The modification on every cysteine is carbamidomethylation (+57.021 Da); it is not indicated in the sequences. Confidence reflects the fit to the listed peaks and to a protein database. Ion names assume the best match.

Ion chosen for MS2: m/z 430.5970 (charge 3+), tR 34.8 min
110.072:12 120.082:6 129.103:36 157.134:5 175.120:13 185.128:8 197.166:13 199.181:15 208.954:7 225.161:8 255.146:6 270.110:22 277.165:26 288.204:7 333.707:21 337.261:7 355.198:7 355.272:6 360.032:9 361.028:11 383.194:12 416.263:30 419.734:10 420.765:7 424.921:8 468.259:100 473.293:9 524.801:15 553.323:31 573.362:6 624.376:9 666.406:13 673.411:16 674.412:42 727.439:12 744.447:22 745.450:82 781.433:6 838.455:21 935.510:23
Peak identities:
175.120	y1 +R
288.204	y2 +I
416.263	y3 +Q
553.323	y4 +H
277.165	y4²⁺
666.406	y5 +I
333.707	y5²⁺
781.433	y6 +D
838.455	y7 +G
419.734	y7²⁺
935.510	y8 +P
468.259	y8²⁺
524.801	y9²⁺ +L
355.272	b3 +KLL
624.376	b6 +PGD
225.161	b2-NH3
337.261	b3-H2O
424.921	precursor-NH3³⁺
270.110	int. PGD
383.194	int. LPGD
110.072	imm. H
Assignment: KLLPGDIHQIR
Certainty: secure
Alternative assignments: -
Molecular formula: C58H100N18O15
Theoretical neutral mass: 1288.7616 Da
Mass error: +5.9 ppm
Bond coverage: 9 of 10
Protein match: Dedicator of cytokinesis protein 1 (DOCK1, Q14185)
Position in protein: 386-396
Species: Homo sapiens
Measured neutral mass: 1288.769 Da
Residues whose order the peaks leave open: K1-L2

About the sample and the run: The sample comes from Homo sapiens. Spectra were acquired by HCD fragmentation.